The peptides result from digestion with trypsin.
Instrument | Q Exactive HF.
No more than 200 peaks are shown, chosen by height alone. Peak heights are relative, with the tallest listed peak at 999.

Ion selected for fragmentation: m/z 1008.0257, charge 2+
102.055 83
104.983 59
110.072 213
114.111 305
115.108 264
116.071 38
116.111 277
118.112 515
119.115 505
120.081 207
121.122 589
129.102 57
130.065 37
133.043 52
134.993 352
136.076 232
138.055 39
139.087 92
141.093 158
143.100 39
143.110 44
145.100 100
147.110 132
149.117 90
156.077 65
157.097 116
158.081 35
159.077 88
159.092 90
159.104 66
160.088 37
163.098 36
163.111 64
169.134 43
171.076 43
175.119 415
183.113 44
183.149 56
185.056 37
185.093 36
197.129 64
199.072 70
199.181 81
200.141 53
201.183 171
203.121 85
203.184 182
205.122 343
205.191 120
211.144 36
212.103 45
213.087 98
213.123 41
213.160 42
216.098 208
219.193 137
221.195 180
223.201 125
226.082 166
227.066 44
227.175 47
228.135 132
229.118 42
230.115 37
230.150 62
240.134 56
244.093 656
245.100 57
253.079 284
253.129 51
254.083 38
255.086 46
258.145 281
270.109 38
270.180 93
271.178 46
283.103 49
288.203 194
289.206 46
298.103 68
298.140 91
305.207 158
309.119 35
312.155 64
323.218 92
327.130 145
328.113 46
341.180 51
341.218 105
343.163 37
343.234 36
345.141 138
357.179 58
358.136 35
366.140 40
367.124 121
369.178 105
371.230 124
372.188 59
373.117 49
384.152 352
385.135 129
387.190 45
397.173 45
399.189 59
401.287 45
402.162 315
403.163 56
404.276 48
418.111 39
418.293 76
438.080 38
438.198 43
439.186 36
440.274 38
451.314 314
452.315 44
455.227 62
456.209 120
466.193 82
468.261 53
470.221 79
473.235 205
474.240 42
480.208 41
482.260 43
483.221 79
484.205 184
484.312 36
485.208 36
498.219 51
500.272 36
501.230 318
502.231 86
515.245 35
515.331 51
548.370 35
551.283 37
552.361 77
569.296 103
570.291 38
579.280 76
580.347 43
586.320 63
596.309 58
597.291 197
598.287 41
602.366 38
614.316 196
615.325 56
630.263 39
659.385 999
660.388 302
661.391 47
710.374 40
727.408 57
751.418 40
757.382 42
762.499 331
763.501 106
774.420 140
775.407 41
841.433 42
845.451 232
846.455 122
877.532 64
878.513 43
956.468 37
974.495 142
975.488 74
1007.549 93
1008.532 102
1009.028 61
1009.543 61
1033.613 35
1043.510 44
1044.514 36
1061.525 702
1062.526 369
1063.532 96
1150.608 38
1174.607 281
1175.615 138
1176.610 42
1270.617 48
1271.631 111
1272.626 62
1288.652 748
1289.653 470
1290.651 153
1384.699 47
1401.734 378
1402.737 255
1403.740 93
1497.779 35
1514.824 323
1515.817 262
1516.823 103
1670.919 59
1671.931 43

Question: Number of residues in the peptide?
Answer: 19 amino acid residues.

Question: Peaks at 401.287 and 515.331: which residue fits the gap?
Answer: They sit 114.044 apart, and that matches asparagine (N) (residue mass 114.043).

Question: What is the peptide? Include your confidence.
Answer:
- NETGVLINISEADGSNLIR (confidence 99%)

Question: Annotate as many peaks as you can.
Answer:
| m/z | ion |
|---|---|
| 102.055 | imm E |
| 114.111 | reporter |
| 115.108 | reporter |
| 116.111 | reporter |
| 118.112 | reporter |
| 119.115 | reporter |
| 121.122 | reporter |
| 129.102 | internal-GV-CO |
| 157.097 | internal-GV |
| 159.077 | internal-TG |
| 175.119 | y1 |
| 199.181 | internal-LI-CO |
| 200.141 | internal-IN-CO |
| 213.160 | internal-VL |
| 216.098 | a2 |
| 226.082 | b2-H2O |
| 227.066 | b2-NH3 |
| 227.175 | internal-LI |
| 228.135 | internal-IN |
| 240.134 | internal-TGV-H2O |
| 244.093 | b2 |
| 258.145 | internal-TGV |
| 270.180 | internal-GVL |
| 271.178 | y2-NH3 |
| 288.203 | y2 |
| 289.206 | y2 13C |
| 327.130 | b3-H2O |
| 328.113 | b3-NH3 |
| 341.218 | internal-LIN |
| 345.141 | b3 |
| 371.230 | internal-TGVL |
| 372.188 | internal-GSNL |
| 384.152 | b4-H2O |
| 385.135 | b4-NH3 |
| 387.190 | internal-ETGV |
| 401.287 | y3 |
| 402.162 | b4 |
| 403.163 | b4 13C |
| 473.235 | a5 |
| 474.240 | a5 13C |
| 483.221 | b5-H2O |
| 484.205 | b5-NH3 |
| 485.208 | b5-NH3 13C |
| 501.230 | b5 |
| 502.231 | b5 13C |
| 515.331 | y4 |
| 586.320 | a6 |
| 596.309 | b6-H2O |
| 597.291 | b6-NH3 |
| 602.366 | y5 |
| 614.316 | b6 |
| 615.325 | b6 13C |
| 659.385 | y6 |
| 660.388 | y6 13C |
| 661.391 | y6 13C2 |
| 710.374 | b7-NH3 |
| 727.408 | b7 |
| 757.382 | y7-NH3 |
| 774.420 | y7 |
| 845.451 | y8 |
| 846.455 | y8 13C |
| 974.495 | y9 |
| 1043.510 | y10-H2O |
| 1044.514 | y10-H2O 13C |
| 1061.525 | y10 |
| 1062.526 | y10 13C |
| 1063.532 | y10 13C2 |
| 1174.607 | y11 |
| 1175.615 | y11 13C |
| 1176.610 | y11 13C2 |
| 1271.631 | y12-NH3 |
| 1272.626 | y12-NH3 13C |
| 1288.652 | y12 |
| 1289.653 | y12 13C |
| 1290.651 | y12 13C2 |
| 1384.699 | y13-NH3 |
| 1401.734 | y13 |
| 1402.737 | y13 13C |
| 1403.740 | y13 13C2 |
| 1497.779 | y14-NH3 |
| 1514.824 | y14 |
| 1515.817 | y14 13C |
| 1516.823 | y14 13C2 |
| 1670.919 | y16 |
| 1671.931 | y16 13C |

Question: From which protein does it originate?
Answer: Vigilin (C7M84_016642, A0A3R7PAP7), residues 474 to 492 (shared; other genes: 1).

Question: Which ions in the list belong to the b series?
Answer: b2, b3, b4, b5, b6 and b7.

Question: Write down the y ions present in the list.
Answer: y1, y2, y3, y4, y5, y6, y7, y8, y9, y10, y11, y12, y13, y14 and y16.

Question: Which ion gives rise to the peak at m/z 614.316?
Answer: The peak at m/z 614.316 is b6: the first 6 residues (NETGVL), charge 1+.